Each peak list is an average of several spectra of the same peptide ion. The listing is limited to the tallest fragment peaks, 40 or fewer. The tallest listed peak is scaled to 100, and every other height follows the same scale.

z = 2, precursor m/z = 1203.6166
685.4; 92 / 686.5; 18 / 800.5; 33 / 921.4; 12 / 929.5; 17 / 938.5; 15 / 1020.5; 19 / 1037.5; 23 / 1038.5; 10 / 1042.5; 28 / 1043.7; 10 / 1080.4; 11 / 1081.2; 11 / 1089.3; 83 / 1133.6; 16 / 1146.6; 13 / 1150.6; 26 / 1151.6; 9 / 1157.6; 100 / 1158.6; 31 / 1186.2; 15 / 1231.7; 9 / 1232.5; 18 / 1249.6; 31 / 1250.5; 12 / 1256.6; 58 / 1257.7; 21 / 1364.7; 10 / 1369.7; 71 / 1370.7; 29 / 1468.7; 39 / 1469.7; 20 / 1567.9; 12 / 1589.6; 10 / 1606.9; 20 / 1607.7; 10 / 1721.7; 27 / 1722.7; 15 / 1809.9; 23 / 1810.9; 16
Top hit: DNPNGVNQVVIVDLEDPSNVLR - 99%
Calculated monoisotopic mass: 2405.2187 Da
Bonds covered: 12 of 21
From protein: Probable clathrin heavy chain (chc1, Q10161)
Species: Schizosaccharomyces pombe
Peak labels: 685.4 (y6), 800.5 (y7), 929.5 (y8), 1042.5 (y9), 1157.6 (y10), 1256.6 (y11), 1369.7 (y12), 1468.7 (y13), 1567.9 (y14), 1809.9 (y16), 1089.3 (y20++), 1146.6 (y21++), 938.5 (b9), 1037.5 (b10), 1150.6 (b11), 1249.6 (b12), 1364.7 (b13), 1606.9 (b15), 1721.7 (b16), 921.4 (b9-NH3), 1020.5 (b10-NH3), 1133.6 (b11-NH3), 1231.7 (b12-H2O), 1232.5 (b12-NH3), 686.5 (y6 M+1), 1038.5 (b10 M+1), 1043.7 (y9 M+1), 1151.6 (b11 M+1), 1158.6 (y10 M+1), 1250.5 (b12 M+1), 1257.7 (y11 M+1), 1370.7 (y12 M+1), 1469.7 (y13 M+1), 1722.7 (b16 M+1), 1810.9 (y16 M+1)

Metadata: The sample is from Schizosaccharomyces pombe. These are CID spectra. Expect fragment mass errors of up to 0.5 m/z.